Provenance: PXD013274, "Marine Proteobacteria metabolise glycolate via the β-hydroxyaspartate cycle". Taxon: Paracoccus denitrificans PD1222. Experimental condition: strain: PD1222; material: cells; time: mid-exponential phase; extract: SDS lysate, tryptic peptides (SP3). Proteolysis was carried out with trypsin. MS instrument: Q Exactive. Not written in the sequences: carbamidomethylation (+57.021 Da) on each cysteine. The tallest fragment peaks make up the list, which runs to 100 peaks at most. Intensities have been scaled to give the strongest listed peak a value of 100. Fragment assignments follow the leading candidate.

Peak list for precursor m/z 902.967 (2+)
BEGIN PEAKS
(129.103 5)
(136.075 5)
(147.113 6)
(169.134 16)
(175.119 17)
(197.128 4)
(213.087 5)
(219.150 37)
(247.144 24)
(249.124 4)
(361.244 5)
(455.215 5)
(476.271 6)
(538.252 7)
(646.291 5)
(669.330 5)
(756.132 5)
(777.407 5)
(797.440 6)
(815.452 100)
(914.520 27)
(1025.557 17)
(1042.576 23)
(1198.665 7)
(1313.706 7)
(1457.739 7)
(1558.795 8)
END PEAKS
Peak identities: 147.113 = y1 +K | 361.244 = y3 +TI | 476.271 = y4 +D | 815.452 = y7 +PLE | 914.520 = y8 +V | 1042.576 = y9 +Q | 1198.665 = y11 +GV | 1313.706 = y12 +D | 1457.739 = y14 +GS | 1558.795 = y15 +T | 247.144 = b2 +VF | 129.103 = y1-H2O | 797.440 = y7-H2O | 1025.557 = y9-NH3 | 646.291 = b7-H2O | 219.150 = a2 | 169.134 = internal-VP-CO | 197.128 = internal-VP | 249.124 = internal-FT | 455.215 = internal-PLED
Matches: {"VFTGSDGVQVPLEDTIK": "99%"}
Elemental formula: C80H129N19O28
Intensity explained: 87%
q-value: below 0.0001
Organism: Paracoccus denitrificans